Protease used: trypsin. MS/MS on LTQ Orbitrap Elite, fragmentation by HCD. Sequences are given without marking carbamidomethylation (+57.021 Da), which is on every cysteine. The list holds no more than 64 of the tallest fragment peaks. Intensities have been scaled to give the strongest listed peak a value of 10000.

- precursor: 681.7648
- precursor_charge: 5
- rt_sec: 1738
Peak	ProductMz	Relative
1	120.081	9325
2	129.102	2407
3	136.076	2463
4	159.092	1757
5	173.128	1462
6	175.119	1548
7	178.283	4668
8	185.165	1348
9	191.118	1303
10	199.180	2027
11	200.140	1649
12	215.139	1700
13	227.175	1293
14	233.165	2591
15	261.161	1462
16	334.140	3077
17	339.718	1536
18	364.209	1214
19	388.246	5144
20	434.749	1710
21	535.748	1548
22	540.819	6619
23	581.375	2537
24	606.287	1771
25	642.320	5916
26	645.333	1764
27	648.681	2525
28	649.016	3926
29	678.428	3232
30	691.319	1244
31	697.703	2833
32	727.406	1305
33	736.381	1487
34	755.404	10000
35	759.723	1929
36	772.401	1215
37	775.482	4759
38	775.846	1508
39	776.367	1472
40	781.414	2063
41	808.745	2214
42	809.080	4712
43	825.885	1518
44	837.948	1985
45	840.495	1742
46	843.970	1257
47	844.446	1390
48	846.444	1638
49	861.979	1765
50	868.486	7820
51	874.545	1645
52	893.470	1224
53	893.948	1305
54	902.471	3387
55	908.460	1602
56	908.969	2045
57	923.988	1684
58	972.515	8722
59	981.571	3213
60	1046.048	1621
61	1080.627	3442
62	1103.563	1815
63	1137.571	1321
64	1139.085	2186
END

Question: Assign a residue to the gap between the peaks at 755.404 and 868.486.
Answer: The observed gap, 113.082, agrees with the residue mass of leucine or isoleucine (L/I), 113.084.

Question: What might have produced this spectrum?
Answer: LRDQELILFADFPCQYHRLDVPPPLVPR
Estimated probability: 0.99

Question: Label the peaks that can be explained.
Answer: 175.12 y1 +R, 581.38 y5, 678.43 y6 +P, 339.72 y6^2, 775.48 y7 +P, 388.25 y7^2, 874.55 y8 +V, 843.97 y14^2, 923.99 y15^2 +C, 972.52 y16^2 +P, 648.68 y16^3, 1046.05 y17^2 +F, 697.70 y17^3, 1103.56 y18^2 +D, 1139.09 y19^2 +A, 759.72 y19^3, 808.75 y20^3 +F, 846.44 y21^3 +L, 642.32 b5, 755.40 b6 +L, 868.49 b7 +I, 434.75 b7^2, 981.57 b8 +L, 727.41 a6, 840.50 a7, 199.18 LI-28 internal, 227.18 LI internal, 233.17 LF-28 internal, 261.16 LF internal, 334.14 FAD internal, 120.08 F immonium, 136.08 Y immonium, 649.02 y16^3 iso1, 809.08 y20^3 iso1

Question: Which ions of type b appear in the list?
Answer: b5, b6, b7 and b8.

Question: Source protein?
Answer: Mediator of DNA damage checkpoint protein 1 (Mdc1, Q5PSV9), residues 115 to 142.